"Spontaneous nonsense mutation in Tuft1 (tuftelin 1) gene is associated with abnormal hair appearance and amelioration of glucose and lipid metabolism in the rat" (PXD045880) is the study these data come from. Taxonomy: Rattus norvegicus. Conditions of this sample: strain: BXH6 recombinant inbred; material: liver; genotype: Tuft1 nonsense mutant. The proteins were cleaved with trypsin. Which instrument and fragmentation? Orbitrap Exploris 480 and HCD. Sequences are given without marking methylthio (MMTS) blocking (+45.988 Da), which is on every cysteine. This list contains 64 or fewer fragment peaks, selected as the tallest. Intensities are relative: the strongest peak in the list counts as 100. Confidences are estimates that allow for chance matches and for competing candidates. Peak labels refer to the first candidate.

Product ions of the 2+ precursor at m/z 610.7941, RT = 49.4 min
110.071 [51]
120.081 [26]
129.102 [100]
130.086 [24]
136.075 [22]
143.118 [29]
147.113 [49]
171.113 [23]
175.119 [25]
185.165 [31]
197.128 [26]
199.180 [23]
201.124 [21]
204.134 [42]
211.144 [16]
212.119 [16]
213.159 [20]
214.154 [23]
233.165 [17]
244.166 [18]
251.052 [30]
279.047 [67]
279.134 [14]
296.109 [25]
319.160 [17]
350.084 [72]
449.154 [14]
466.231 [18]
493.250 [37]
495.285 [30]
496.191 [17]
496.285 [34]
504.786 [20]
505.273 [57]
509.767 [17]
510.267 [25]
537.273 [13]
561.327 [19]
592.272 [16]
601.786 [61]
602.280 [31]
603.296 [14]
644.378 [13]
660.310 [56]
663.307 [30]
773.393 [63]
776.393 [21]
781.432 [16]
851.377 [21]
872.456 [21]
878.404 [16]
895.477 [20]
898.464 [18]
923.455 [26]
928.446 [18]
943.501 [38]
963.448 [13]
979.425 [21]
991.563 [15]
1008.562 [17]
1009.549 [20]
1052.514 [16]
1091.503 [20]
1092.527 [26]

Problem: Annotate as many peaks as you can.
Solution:
| m/z | ion |
|---|---|
| 147.113 | y1 |
| 296.109 | y2 |
| 496.191 | y4 |
| 851.377 | y7 |
| 979.425 | y8 |
| 1092.527 | y9 |
| 129.102 | y1-H2O |
| 130.086 | y1-NH3 |
| 214.154 | a2 |
| 601.786 | p-H2O++ |
| 602.280 | p-NH3++ |

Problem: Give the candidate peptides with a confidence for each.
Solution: QLQNQLAECK (99%)

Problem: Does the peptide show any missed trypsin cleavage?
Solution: No.

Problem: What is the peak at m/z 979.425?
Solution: The peak at m/z 979.425 comes from y8, that is, the last 8 residues (QNQLAECK), charge 1+.

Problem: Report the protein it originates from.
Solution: Ankycorbin (Rai14, Q5U312), residues 925 to 934.